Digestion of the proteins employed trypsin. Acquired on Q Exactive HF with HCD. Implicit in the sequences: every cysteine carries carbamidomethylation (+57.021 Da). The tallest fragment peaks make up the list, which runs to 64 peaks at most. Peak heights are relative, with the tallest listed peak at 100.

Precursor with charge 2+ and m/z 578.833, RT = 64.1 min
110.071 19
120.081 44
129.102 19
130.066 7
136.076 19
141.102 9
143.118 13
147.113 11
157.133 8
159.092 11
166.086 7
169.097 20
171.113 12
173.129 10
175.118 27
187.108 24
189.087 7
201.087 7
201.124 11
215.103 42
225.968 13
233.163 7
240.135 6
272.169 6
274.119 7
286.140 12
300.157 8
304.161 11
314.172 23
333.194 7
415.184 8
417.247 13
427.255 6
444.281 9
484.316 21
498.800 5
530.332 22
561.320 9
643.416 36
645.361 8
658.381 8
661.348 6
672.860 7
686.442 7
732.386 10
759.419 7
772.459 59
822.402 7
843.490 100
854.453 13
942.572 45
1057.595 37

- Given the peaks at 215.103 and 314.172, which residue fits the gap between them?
  Difference 99.069, in line with valine (V) (residue mass 99.068).

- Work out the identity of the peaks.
  175.118 = y1, 304.161 = y2, 417.247 = y3, 530.332 = y4, 643.416 = y5, 772.459 = y6, 843.490 = y7, 942.572 = y8, 1057.595 = y9, 215.103 = b2, 314.172 = b3, 187.108 = a2, 143.118 = int. VA-28, 171.113 = int. VA, 201.087 = int. AE, 286.140 = int. DVA, 300.157 = int. VAE, 415.184 = int. DVAE, 427.255 = int. AELL

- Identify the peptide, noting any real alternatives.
  VDVAELLLER
Reliability: secure, 99%

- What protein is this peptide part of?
  Ankyrin-1 (F2P81_013940, A0A6A4SS53), residues 696 to 705; number of other genes with the same peptide: 5.

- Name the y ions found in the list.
  y1, y2, y3, y4, y5, y6, y7, y8 and y9.

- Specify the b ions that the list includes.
  b2 and b3.